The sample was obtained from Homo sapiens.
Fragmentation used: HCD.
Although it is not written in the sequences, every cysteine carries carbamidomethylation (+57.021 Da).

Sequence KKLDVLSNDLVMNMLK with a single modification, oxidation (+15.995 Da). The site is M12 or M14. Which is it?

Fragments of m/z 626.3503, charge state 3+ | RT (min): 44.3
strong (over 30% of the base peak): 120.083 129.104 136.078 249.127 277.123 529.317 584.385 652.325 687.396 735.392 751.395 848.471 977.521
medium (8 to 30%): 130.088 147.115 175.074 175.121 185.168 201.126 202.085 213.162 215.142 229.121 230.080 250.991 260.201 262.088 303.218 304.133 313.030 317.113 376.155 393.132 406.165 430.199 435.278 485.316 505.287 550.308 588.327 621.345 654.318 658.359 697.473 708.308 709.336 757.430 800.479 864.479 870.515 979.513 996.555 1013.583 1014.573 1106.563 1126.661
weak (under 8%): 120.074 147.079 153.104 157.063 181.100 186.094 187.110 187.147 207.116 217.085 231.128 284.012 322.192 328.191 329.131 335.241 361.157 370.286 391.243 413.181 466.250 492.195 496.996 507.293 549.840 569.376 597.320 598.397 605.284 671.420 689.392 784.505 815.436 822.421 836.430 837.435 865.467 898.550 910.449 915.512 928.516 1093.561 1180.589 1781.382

The ions y3 at 391.243 and y4 at 505.287 fit M12 and not M14. KKLDVLSNDLVM(+15.99)NMLK, with M12 as the site.

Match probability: 0.99
Fragment ions:
b2^2+ 129.10
y1-NH3 130.09
y1 147.12
y2 260.20
int SND 317.11
int LDV 328.19
int VM(+15.99)N 361.16
b3 370.29
y3 391.24
int M(+15.99)NM 393.13
int LSND 430.20
b4 485.32
y4 505.29
b9^2+ 507.29
b5 584.39
y5-CH4SO 588.33
y5 652.33
y6-CH4SO 687.40
b6 697.47
b13-NH3^2+ 735.39
y6 751.40
b7 784.51
y7-CH4SO 800.48
y7 864.48
b8 898.55
y8-CH4SO 915.51
y8 979.51
b9-NH3 996.56
b9 1013.58
y9 1093.56
b10 1126.66
y10 1180.59